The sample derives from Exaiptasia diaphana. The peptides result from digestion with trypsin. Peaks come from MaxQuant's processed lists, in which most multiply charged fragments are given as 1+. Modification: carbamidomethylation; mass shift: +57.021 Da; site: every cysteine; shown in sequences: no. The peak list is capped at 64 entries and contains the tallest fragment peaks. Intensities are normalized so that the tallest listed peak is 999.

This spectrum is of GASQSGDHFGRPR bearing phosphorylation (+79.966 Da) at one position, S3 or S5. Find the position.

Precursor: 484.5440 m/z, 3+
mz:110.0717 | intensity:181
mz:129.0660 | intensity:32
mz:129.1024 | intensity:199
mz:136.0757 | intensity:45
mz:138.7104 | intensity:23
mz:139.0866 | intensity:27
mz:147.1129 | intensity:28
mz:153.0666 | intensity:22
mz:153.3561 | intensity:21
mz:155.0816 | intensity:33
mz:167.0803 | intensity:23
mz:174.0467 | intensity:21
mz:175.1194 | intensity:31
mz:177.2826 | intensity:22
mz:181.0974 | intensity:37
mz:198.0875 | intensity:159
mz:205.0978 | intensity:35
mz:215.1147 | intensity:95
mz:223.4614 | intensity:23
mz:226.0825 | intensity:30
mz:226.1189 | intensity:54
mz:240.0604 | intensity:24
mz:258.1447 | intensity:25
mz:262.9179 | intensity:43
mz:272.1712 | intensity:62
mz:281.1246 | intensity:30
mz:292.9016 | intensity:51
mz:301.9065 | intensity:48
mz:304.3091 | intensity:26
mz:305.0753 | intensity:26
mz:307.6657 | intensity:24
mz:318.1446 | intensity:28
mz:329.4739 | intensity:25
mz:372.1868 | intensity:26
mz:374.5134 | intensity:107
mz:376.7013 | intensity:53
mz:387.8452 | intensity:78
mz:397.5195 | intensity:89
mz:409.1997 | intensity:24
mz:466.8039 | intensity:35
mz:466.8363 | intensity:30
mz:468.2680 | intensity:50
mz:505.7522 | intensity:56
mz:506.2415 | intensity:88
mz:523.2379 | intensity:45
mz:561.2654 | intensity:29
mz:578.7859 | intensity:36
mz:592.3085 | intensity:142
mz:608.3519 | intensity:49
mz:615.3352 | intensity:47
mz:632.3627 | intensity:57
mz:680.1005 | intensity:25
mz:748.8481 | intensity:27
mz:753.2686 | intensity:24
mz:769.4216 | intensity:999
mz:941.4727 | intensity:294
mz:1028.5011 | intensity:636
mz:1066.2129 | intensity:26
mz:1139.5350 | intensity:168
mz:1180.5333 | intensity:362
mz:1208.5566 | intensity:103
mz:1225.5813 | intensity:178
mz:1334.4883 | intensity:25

Site: S3. Peptide: GAS(+79.97)QSGDHFGRPR. With the modification on S3 there is a fit to y10++ at 578.7859 and y9 at 1028.5011; with it on S5 there is not.

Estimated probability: 0.99
Peak identities: y1 at 175.1194, y2 at 272.1712, y5 at 632.3627, y6 at 769.4216, y8 at 941.4727, y9 at 1028.5011, y10++ at 578.7859, b2 at 129.0660, y4-NH3 at 468.2680, y5-NH3 at 615.3352, y6-NH3++ at 376.7013, y9-H2O++ at 505.7522, y9-NH3++ at 506.2415, y10-NH3 at 1139.5350, y11-H3PO4 at 1225.5813, b3-H3PO4 at 198.0875, int. FG at 205.0978, Imm-H at 110.0717